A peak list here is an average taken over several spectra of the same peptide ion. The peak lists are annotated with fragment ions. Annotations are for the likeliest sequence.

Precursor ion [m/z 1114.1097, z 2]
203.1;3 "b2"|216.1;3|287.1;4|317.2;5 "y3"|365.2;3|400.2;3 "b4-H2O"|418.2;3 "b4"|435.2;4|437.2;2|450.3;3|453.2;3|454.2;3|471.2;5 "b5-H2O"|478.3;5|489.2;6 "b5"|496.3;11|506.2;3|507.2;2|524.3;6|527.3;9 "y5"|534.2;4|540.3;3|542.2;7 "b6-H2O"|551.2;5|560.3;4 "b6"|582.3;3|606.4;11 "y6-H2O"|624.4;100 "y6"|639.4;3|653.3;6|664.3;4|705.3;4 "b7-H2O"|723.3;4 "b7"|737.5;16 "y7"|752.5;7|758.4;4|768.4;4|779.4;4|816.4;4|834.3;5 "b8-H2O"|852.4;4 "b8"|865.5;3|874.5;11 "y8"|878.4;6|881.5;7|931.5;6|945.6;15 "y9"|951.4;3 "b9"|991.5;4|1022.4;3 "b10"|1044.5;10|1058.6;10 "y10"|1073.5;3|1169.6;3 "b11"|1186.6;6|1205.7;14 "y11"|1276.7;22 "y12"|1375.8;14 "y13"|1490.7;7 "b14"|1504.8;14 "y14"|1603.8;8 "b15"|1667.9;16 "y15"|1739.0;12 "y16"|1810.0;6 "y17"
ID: TTSQAAYEVAFLAHLPPLGLK
Est. probability: 0.99
Calculated monoisotopic mass: 2226.2049 Da; Intensity explained: 70%; Backbone bonds with an ion: 15 of 20; Protein: Alpha-mannosidase 2 (Man2a1, P28494); Location: 696-716; Species: Rattus norvegicus; Order not fixed by the main ion series: S3-Q4, P17-L18, G19-K21

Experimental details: The biological material was derived from Rattus norvegicus. How were the ions fragmented? By CID. Fragment masses are of low resolution, good to about 0.5 m/z.